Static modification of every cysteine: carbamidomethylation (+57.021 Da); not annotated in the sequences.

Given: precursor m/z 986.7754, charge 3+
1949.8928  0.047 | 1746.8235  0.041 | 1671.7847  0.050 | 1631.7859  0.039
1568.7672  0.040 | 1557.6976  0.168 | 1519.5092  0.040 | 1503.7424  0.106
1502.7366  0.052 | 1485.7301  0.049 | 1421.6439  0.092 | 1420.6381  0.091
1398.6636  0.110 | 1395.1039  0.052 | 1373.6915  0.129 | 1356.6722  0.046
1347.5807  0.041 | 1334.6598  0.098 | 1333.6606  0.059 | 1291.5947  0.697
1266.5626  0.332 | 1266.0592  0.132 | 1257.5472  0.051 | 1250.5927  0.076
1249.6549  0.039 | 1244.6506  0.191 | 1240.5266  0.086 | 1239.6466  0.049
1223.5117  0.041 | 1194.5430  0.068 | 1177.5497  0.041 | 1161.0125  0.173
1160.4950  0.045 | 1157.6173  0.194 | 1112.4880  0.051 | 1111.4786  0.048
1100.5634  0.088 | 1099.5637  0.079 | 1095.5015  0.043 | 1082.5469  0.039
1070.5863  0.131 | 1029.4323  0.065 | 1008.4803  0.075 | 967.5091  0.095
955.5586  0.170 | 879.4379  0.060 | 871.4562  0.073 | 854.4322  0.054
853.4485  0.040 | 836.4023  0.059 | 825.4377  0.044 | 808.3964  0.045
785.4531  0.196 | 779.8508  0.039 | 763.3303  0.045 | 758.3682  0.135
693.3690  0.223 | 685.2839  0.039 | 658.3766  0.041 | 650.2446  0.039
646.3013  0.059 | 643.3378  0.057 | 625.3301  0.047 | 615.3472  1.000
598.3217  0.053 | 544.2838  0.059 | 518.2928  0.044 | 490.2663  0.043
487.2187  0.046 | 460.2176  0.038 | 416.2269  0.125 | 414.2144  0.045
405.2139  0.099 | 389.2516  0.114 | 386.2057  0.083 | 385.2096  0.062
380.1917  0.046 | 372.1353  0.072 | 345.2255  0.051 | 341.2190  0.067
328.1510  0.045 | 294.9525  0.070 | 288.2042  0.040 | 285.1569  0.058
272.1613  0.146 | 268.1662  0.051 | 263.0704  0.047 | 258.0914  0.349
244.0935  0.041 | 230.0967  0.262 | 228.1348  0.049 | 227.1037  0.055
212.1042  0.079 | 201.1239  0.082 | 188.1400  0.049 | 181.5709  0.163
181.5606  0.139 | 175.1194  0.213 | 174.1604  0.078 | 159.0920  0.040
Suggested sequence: GLPCPNPNCMFLHEPGEEADSFNK[Acetyl]R 0.99
Modified residues: acetylation on K24
Chemical formula: C126H188N36O41S3
Calculated mass: 2957.2895 Da
Mass error: +5.0 ppm
Share of listed intensity explained: 26%
Bonds covered: 12 of 24
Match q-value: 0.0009
Residues the ladder does not order: G1-P3, P5-L12, G16-E17, S21-N23
Identified fragments: y1 (175.1194) | b3 (268.1662) | y2 (345.2255) | internal-CPN (372.1353) | internal-LHE (380.1917) | y11²⁺ (646.3013) | internal-PNCMF (650.2446) | y5 (693.3690) | internal-PNCMFL (763.3303) | y6 (808.3964) | y7 (879.4379) | y8 (1008.4803) | y10 (1194.5430) | y21-NH3²⁺ (1257.5472) | y21²⁺ (1266.0592) | y21²⁺ iso1 (1266.5626) | y11 (1291.5947) | y12 (1420.6381) | y12 iso1 (1421.6439) | y13 (1557.6976)

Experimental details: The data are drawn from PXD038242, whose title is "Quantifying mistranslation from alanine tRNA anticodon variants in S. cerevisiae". organism=Saccharomyces cerevisiae. Experimental condition: material: cells; medium: medium lacking leucine and uracil. Digestion was done with trypsin. MS2 spectra: HCD, acquired on Orbitrap Eclipse.